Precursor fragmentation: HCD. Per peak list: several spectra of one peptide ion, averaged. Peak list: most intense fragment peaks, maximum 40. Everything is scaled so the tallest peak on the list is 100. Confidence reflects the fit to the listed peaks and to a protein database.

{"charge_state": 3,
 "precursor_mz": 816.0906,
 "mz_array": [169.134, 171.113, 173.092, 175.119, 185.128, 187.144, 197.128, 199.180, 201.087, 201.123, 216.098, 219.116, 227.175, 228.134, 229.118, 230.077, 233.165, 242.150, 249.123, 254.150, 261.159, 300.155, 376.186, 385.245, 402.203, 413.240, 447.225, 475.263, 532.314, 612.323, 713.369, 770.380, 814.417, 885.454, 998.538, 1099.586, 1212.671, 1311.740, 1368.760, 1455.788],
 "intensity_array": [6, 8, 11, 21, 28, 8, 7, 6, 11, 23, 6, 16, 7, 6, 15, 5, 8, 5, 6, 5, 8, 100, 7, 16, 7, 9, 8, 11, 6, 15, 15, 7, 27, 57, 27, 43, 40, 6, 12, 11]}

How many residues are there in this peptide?
23 residues in total.

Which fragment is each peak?
175.12 is y1, 475.26 is y4, 612.32 is y5, 713.37 is y6, 814.42 is y7, 885.45 is y8, 998.54 is y9, 1099.59 is y10, 1212.67 is y11, 1311.74 is y12, 1368.76 is y13, 1455.79 is y14, 185.13 is b2, 300.16 is b3, 413.24 is b4, 385.25 is a4, 173.09 is internal AT, 201.12 is internal DL-CO, 216.10 is internal TN, 229.12 is internal DL, 230.08 is internal ND, 233.17 is internal LF-CO, 249.12 is internal FT, 261.16 is internal LF, 376.19 is internal DLF, 447.23 is internal ADLF

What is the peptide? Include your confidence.
LADLFTNDTSGVLTIATTHTQAR - 99%